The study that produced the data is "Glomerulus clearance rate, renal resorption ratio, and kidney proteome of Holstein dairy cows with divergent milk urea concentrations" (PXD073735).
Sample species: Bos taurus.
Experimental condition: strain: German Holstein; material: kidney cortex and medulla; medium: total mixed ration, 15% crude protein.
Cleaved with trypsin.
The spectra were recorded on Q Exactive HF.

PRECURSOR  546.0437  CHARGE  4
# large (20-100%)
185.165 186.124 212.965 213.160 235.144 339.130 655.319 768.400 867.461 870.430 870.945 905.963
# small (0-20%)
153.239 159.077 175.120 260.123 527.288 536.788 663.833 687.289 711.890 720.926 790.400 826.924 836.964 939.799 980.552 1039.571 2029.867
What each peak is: 655.319 [y6+], 768.400 [y7+ +L], 867.461 [y8+ +V], 980.552 [y9+ +I], 711.890 [y13++], 826.924 [y15++ +TE], 905.963 [y17++ +AS], 213.160 [b2+ +VL], 870.430 [b9-H2O+], 185.165 [a2+], 159.077 [GT internal], 260.123 [TAS internal]
Likeliest peptide: VLGTASTEEGQKIVLENGAHK
Certainty: good
Formula: C93H157N27O33 | Error: +0.9 ppm | Bonds covered: 8 of 20 | Taxon: Bos taurus